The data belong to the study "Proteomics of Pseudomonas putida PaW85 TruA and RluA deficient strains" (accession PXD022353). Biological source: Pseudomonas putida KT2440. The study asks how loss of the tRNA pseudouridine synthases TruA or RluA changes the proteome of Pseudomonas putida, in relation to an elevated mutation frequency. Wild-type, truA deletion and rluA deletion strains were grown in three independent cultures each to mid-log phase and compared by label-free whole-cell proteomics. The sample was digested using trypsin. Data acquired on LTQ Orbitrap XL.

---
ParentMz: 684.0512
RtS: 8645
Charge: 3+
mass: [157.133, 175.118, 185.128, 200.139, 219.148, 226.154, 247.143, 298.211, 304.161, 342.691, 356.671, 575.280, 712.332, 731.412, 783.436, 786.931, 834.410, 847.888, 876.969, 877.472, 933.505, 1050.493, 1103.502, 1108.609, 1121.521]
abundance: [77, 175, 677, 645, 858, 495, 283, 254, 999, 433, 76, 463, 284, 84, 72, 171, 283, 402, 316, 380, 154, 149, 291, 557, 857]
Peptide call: IALYQGAPKPLDVPGNLQR
Certainty: 90%
Mods: none; Calculated mass: 2049.1371 Da; Matched intensity: 35%; Bond coverage: 7 of 18; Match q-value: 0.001; Residues the ladder does not order: I1-A2, Y4-Q5, G6-K9, P10-D12, P14-Q18
Peak identities: 157.133 is a2 | 175.118 is y1 | 185.128 is b2 | 298.211 is b3 | 342.691 is y6^2 | 731.412 is y14^2 | 783.436 is y7 | 786.931 is y15-NH3^2 | 876.969 is y16^2 | 877.472 is y16^2 M+1 | 933.505 is y17^2 | 1108.609 is y10